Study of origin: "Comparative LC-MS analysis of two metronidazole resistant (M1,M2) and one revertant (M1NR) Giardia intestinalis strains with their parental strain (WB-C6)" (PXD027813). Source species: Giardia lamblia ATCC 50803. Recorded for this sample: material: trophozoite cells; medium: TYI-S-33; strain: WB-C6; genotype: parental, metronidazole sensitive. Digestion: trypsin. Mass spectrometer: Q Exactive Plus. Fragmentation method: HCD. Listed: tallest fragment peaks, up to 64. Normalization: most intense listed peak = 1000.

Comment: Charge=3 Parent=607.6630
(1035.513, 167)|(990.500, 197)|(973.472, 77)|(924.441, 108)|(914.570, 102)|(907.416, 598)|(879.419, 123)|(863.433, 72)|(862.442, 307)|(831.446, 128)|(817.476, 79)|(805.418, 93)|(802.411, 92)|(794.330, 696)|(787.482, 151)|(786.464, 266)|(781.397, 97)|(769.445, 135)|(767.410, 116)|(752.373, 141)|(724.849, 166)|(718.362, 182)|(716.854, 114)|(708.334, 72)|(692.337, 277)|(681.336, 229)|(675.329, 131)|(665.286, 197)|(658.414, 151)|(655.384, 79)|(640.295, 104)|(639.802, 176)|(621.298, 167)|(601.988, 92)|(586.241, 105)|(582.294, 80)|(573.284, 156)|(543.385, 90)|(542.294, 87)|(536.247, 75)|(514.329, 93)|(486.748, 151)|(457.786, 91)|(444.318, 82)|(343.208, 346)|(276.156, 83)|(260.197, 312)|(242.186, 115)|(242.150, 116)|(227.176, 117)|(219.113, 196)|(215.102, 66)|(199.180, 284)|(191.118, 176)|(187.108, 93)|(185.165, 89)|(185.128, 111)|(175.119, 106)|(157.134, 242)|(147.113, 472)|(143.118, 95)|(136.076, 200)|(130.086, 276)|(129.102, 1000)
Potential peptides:
#1 SREYEELKQDVAILK, probability 0.99
Molecular formula: C80H133N21O27
Monoisotopic mass: 1819.9680 Da
Precursor mass error: -0.4 ppm
Backbone bonds with an ion: 11 of 14
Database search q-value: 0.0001
From protein: Ankyrin repeat protein 1 (GL50803_0027925, A8B440)
Residues: 338-352
Species: Giardia intestinalis
Order not fixed by the main ion series: S1-Y4
Assignments: 129.10 -> y1-H2O; 130.09 -> y1-NH3; 136.08 -> Imm-Y; 147.11 -> y1; 157.13 -> internal AI-CO; 185.13 -> internal AI; 187.11 -> internal DV-CO; 199.18 -> internal IL-CO; 215.10 -> internal DV; 227.18 -> internal IL; 242.19 -> y2-H2O; 260.20 -> y2; 444.32 -> y4; 457.79 -> y8^2; 514.33 -> y9^2; 536.25 -> b4; 543.39 -> y5; 573.28 -> b9-H2O^2; 582.29 -> b9^2; 601.99 -> p-NH3^3; 639.80 -> b10^2; 658.41 -> y6; 665.29 -> b5; 724.85 -> b12^2; 769.45 -> y7-NH3; 781.40 -> b13^2; 794.33 -> b6; 879.42 -> a7; 907.42 -> b7; 914.57 -> y8; 1035.51 -> b8